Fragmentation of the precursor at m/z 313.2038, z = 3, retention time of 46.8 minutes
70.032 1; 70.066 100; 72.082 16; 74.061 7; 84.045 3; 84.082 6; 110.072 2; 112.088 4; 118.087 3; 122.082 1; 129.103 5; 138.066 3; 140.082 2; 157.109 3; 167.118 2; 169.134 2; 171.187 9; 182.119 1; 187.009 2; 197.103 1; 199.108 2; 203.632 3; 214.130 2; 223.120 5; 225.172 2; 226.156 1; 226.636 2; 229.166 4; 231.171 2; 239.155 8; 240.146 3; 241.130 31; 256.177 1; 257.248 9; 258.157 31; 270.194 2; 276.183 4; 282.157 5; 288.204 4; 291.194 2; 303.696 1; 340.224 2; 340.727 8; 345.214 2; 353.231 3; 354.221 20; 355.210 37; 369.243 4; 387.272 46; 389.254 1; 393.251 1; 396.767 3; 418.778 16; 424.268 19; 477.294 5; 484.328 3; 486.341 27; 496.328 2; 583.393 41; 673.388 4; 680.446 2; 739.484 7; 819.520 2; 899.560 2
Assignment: TRPPVRLV (prob. 0.99)
Modifications: none
Elemental formula: C42H76N14O10
Calculated mass: 936.5869 Da
Intensity explained: 73%
Cleavages seen: 7 of 7
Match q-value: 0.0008
Order not shown by the fragments: none
Ion assignments: imm. P = 70.066, imm. V = 72.082, a1 = 74.061, imm. R-NH3 = 112.088, y1 = 118.087, b4^2 = 226.636, y2 = 231.171, b2-H2O = 240.146, b2-NH3 = 241.130, VR internal = 256.177, b2 = 258.157, RL internal = 270.194, y6^2 = 340.727, b6-H2O^2 = 345.214, PVR internal = 353.231, b6^2 = 354.221, b3 = 355.210, y3 = 387.272, y7^2 = 418.778, y4 = 486.341, y5 = 583.393, y6 = 680.446, y7-NH3 = 819.520

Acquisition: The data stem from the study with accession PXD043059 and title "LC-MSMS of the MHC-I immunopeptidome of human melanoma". Sample from Homo sapiens. Sample details: extract: MHC class I immunoprecipitated peptides. The peptides under study were measured in the absence of a protease digestion step. Tandem mass spectra were obtained on orbitrap.